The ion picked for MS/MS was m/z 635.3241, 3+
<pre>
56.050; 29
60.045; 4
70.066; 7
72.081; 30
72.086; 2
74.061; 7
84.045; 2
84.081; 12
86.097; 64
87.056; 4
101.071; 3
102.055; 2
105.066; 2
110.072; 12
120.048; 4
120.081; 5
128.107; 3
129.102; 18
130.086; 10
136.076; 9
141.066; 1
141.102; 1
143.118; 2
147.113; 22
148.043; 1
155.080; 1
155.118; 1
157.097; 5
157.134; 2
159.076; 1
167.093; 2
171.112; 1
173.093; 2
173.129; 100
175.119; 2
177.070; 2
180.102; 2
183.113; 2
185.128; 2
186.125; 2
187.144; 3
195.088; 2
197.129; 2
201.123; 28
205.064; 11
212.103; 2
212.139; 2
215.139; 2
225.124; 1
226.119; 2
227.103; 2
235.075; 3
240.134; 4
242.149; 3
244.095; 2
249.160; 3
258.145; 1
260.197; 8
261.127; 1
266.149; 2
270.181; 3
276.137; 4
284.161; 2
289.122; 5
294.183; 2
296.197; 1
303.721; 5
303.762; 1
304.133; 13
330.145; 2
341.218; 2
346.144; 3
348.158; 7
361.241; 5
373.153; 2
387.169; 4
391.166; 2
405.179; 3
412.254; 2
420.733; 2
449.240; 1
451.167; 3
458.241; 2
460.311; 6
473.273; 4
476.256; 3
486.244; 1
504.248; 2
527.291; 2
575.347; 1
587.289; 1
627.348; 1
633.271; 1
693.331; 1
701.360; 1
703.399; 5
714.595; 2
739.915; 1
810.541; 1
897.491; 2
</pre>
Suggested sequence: SIM[Oxidation]GVM[Oxidation]SLGVGHGADVTIK, probability 99%
Share of listed intensity explained: 74%
Bonds covered: 14 of 18
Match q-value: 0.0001
Protein: Phosphocarrier protein HPr (FTRO_0040660, A0A3F3H1B3)
Protein positions: 47-65
Measured neutral mass: 1902.950 Da
Stretches of unproven order: S1-I2, S7-L8, G9-V10, G13-A14
Assignments:
mz,ion
60.045,a(1)
72.081,imm. V
74.061,y(1)^2+
84.081,imm. K-NH3
86.097,imm. L/I
110.072,imm. H
129.102,y(1)-H2O
130.086,y(1)-NH3
143.118,LG-CO internal
147.113,y(1)
157.097,GV internal
167.093,GH-CO internal
171.112,LG internal
173.129,a(2)
177.070,M[Oxidation]G-CO internal
183.113,b(2)-H2O
187.144,TI-CO internal
195.088,GH internal
197.129,TI-H2O internal
201.123,b(2)
205.064,M[Oxidation]G internal
215.139,TI internal
235.075,M[Oxidation]S internal
240.134,SLG-H2O internal
244.095,GAD internal
258.145,SLG internal
260.197,y(2)
261.127,IM[Oxidation] internal
270.181,LGV internal
284.161,b(3)-CH4SO
304.133,M[Oxidation]GV internal
330.145,b(3)-H2O
348.158,b(3)
361.241,y(3)
387.169,b(4)-H2O
391.166,GVM[Oxidation]S internal
405.179,b(4)
420.733,y(8)^2+
449.240,y(9)^2+
451.167,M[Oxidation]GVM[Oxidation] internal
460.311,y(4)
476.256,a(5)
486.244,b(5)-H2O
504.248,b(5)
527.291,y(11)^2+
575.347,y(5)
587.289,b(6)-CH4SO
627.348,y(13)^2+
633.271,b(6)-H2O
703.399,y(7)
897.491,y(9)

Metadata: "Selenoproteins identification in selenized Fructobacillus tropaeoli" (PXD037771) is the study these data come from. The biological source of the sample is Fructobacillus tropaeoli. The study examines how the lactic acid bacterium Fructobacillus tropaeoli CRL 2034 makes selenoproteins. Cells were grown with 0 or 5 ppm selenium, and their cell-free extracts were separated by size-exclusion chromatography with selenium detection by ICP-MS. The main selenium peak was then digested and analysed by shotgun proteomics. Recorded for this sample: strain: CRL 2034; material: cell-free extract; medium: MRSf; time: 24 h growth; extract: size-exclusion chromatography selenium peak fraction, trypsin digest. Enzyme: trypsin. Run on Q Exactive HF, fragmented with HCD.